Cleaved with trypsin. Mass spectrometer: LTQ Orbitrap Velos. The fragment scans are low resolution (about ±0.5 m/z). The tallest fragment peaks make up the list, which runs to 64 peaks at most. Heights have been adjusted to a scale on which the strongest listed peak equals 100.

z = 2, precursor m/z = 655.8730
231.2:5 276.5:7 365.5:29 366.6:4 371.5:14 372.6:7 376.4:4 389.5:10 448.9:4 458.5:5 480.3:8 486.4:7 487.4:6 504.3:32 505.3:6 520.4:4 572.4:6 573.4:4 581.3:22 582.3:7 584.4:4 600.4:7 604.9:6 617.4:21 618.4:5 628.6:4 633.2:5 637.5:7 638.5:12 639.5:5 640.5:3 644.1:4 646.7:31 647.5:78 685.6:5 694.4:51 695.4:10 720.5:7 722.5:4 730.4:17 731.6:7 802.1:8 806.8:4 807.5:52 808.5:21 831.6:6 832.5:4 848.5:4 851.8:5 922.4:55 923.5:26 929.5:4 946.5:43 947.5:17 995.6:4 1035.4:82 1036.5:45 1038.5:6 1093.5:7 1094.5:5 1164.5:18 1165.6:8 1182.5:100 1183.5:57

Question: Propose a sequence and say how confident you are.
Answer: KFIDIITDFAK (prob. 99%)

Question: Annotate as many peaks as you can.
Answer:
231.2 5 ?
276.5 7 ?
365.5 29 y3 or b6++
366.6 4 ?
371.5 14 ?
372.6 7 ?
376.4 4 ?
389.5 10 b3
448.9 4 ?
458.5 5 ?
480.3 8 y4
486.4 7 b4-H2O
487.4 6 ?
504.3 32 b4
505.3 6 b4 M+1
520.4 4 ?
572.4 6 ?
573.4 4 ?
581.3 22 y5
582.3 7 y5 M+1
584.4 4 ?
600.4 7 b5-NH3
604.9 6 ?
617.4 21 b5
618.4 5 b5 M+1
628.6 4 ?
633.2 5 ?
637.5 7 ?
638.5 12 ?
639.5 5 ?
640.5 3 ?
644.1 4 ?
646.7 31 precursor-H2O++
647.5 78 ?
685.6 5 ?
694.4 51 y6
695.4 10 y6 M+1
720.5 7 ?
722.5 4 ?
730.4 17 b6
731.6 7 b6 M+1
802.1 8 ?
806.8 4 ?
807.5 52 y7
808.5 21 y7 M+1
831.6 6 b7
832.5 4 b7 M+1
848.5 4 ?
851.8 5 ?
922.4 55 y8
923.5 26 y8 M+1
929.5 4 b8-NH3
946.5 43 b8
947.5 17 b8 M+1
995.6 4 ?
1035.4 82 y9
1036.5 45 y9 M+1
1038.5 6 ?
1093.5 7 b9
1094.5 5 b9 M+1
1164.5 18 b10
1165.6 8 ?
1182.5 100 y10
1183.5 57 y10 M+1

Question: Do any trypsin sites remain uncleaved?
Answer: 1 skipped, after K1.

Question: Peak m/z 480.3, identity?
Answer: m/z 480.3 = y4; the last 4 residues (DFAK), charge 1+.